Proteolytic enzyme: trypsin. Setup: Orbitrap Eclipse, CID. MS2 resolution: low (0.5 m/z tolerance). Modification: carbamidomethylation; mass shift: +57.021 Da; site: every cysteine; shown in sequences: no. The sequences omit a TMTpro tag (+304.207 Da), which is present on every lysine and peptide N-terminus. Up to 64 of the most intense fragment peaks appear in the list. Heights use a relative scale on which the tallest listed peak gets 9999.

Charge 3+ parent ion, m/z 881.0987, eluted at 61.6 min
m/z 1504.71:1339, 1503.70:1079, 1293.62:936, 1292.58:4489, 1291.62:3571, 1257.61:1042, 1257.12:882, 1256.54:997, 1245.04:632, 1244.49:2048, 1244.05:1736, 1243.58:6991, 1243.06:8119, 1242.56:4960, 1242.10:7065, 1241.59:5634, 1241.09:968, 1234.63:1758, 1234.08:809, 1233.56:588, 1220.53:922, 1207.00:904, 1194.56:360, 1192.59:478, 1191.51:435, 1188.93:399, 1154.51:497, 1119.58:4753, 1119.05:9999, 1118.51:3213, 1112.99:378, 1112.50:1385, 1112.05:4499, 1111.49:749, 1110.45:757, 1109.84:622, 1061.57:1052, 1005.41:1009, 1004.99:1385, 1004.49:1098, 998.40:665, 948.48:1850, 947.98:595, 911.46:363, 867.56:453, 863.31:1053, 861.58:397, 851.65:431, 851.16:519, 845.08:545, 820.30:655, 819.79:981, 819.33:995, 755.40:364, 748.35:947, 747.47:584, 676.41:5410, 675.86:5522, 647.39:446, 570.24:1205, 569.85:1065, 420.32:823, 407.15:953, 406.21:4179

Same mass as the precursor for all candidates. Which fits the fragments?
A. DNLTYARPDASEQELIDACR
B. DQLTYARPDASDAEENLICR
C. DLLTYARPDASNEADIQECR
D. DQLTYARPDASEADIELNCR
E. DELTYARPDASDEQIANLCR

DNLTYARPDASEQELIDACR, option A. b and y ion matches: 19 for A, 9 for B, 13 for C, 7 for D and 8 for E.

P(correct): 0.99
Peak labels: 406.21 is y3, 747.47 is y6, 1004.49 is y8, 1220.53 is y10, 1291.62 is y11, 1503.70 is y13, 420.32 is b1, 647.39 is b3, 748.35 is b4, 911.46 is b5, 570.24 is b7++, 675.86 is b9++, 819.33 is b12++, 1004.99 is b15++, 1119.05 is b17++, 1234.08 is b19++, 407.15 is y3 isotope